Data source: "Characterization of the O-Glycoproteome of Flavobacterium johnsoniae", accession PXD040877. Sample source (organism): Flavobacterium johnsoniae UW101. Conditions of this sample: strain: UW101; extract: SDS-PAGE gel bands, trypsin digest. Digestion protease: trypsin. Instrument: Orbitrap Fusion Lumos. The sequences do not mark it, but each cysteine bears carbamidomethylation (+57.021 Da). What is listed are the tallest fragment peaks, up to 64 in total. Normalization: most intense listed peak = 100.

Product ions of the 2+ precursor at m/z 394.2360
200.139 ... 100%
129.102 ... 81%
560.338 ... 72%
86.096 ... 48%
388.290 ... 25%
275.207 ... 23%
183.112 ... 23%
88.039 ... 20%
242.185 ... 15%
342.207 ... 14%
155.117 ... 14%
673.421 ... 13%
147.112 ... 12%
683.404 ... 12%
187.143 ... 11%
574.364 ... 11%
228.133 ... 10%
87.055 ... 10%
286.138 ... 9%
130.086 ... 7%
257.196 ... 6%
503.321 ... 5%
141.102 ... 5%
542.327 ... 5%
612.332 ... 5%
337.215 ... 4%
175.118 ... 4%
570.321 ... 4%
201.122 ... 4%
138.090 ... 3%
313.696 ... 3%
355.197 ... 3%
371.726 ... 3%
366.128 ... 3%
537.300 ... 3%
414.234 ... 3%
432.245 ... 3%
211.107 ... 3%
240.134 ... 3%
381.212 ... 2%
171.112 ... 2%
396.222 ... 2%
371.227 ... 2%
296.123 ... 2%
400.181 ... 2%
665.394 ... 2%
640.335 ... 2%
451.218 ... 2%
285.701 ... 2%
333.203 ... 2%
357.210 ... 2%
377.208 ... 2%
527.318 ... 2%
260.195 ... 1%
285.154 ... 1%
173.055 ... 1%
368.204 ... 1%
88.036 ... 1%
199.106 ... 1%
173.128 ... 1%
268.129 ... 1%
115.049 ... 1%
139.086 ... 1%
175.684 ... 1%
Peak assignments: a2 200.139, y1-H2O 129.102, y5 560.338, L/I immonium 86.096, y3 388.290, y2 275.207, D immonium 88.039, int. IK 242.185, y6 673.421, y1 147.112, b2 228.133, a1 87.055, int. LGD 286.138, y1-NH3 130.086, y2-H2O 257.196, y4 503.321, y5-H2O 542.327, y6++ 337.215, int. GDIK 414.234, b2-NH3 211.107, int. LG 171.112, b4 400.181, int. DIK 357.210, b3 285.154, int. GD 173.055, b3-NH3 268.129
Top hit: NLGDIKK (very strong)
Share of listed intensity explained: 75%; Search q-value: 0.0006; Protein's organism: Flavobacterium johnsoniae; Stretches of unproven order: none